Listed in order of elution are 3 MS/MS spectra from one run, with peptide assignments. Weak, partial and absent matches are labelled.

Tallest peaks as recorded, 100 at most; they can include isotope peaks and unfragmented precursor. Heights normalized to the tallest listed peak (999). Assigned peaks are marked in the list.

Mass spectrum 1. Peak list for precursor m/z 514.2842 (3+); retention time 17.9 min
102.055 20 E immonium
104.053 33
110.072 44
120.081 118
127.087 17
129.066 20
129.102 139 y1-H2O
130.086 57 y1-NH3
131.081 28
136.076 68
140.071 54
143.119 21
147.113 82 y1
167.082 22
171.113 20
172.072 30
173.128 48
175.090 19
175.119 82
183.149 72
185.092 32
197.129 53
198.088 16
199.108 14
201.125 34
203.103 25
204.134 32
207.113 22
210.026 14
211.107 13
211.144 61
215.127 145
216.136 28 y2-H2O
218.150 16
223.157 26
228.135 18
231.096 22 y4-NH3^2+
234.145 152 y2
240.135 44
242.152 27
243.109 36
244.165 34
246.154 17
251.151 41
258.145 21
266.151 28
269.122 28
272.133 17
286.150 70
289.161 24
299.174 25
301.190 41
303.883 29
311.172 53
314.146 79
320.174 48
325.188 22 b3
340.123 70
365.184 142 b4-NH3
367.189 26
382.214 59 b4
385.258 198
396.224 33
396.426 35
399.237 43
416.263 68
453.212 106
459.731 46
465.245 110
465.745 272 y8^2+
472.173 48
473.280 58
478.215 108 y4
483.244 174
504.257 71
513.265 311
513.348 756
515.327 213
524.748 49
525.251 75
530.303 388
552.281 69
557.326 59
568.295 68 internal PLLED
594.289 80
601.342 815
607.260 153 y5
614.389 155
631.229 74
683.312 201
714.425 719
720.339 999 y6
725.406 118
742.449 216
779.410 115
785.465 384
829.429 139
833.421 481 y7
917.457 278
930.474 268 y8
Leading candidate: NPLGKVPLLEDESK picked at isotope +2, 95%
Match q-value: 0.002
Precursor neutral mass: 1539.831 Da (M+2 peak)

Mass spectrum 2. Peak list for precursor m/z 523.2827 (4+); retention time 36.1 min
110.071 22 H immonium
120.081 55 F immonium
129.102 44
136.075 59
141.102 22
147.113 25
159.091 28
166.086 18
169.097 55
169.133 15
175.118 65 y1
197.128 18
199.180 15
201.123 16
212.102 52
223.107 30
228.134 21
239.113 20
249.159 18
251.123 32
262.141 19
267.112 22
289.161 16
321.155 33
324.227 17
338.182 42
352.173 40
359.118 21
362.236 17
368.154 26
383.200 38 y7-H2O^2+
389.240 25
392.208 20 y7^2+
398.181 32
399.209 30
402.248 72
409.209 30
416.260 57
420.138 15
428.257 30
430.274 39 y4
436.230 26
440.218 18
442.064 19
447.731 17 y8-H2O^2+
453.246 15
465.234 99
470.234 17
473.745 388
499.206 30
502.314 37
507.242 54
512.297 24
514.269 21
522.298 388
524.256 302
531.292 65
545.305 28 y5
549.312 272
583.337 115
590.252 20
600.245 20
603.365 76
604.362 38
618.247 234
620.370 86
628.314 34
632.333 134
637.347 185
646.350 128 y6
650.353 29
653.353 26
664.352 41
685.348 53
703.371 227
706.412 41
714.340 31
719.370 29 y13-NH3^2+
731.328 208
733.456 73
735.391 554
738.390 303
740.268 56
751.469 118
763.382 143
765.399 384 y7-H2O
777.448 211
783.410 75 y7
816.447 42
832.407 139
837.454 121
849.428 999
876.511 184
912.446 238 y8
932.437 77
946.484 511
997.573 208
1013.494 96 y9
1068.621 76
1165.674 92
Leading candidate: VM[+15.9949]FKLQSLITEHTDAIAR picked at isotope +1, 80%
Precursor neutral mass: 2089.102 Da (M+1 peak)

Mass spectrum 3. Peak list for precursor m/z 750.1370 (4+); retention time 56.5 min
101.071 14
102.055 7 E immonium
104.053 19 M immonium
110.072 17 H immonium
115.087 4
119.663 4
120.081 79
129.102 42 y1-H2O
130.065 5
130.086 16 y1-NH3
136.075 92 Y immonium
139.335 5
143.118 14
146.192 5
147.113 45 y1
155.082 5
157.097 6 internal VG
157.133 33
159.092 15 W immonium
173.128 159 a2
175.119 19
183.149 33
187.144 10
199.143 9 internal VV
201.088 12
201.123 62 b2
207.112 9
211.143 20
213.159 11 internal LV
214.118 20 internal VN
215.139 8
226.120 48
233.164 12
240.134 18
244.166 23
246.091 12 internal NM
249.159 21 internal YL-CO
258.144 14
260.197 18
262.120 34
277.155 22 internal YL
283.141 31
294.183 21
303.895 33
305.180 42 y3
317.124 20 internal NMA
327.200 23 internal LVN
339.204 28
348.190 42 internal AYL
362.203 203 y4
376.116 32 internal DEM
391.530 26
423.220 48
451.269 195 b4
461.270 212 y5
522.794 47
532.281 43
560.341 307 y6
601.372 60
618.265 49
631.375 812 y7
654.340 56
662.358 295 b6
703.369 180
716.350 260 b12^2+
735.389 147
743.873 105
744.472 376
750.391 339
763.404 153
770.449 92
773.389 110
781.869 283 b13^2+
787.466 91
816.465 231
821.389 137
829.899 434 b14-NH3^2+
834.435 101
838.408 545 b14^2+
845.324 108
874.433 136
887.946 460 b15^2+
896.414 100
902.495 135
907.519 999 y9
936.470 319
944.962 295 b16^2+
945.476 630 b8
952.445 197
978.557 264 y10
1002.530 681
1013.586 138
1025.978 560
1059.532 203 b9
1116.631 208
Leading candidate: SIIHPNPWNKDEMLVNMAYLAVVGGTK, 99%
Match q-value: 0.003
Precursor neutral mass: 2996.519 Da

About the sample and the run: The material is from Polytomella sp. SAG 198.80. Total cell proteins stacked in 12% SDS-PAGE, in-gel trypsin digestion; nanoLC-MS/MS on Ultimate 3000 RSLCnano with C18 column (80 min gradient) and Q Exactive HF; label-free MS1 quantification. Sample conditions: strain: SAG 198.80; material: cells; medium: HBP medium with butyrate (1 gC/L); time: exponential growth phase. Digest: trypsin. The mass spectrometer used for acquisition was Q Exactive HF.